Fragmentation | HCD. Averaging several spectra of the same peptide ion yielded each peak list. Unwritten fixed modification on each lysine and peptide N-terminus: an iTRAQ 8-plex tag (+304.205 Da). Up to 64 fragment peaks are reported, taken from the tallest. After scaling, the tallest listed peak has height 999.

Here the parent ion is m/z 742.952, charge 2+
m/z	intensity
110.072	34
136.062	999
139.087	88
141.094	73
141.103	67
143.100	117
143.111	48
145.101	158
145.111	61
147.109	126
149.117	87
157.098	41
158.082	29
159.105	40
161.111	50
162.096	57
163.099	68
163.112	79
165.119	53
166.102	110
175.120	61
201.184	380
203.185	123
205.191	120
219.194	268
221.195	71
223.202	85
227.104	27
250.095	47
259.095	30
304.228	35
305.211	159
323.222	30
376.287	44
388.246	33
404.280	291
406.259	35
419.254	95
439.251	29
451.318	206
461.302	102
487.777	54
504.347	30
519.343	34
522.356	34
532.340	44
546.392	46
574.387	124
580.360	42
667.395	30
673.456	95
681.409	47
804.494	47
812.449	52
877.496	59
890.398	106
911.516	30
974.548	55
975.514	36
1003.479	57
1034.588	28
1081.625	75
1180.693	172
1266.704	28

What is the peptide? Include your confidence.
  VGLVMTEK, high, 99%

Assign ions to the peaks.
404.280 = b1, 451.318 = y1, 305.211 = cleaved tag, 574.387 = b3, 461.302 = b2, 673.456 = b4, 1081.625 = y7, 812.449 = y4, 804.494 = b5, 681.409 = y3, 546.392 = a3, 376.287 = a1, 580.360 = y2, 911.516 = y5, 1034.588 = b7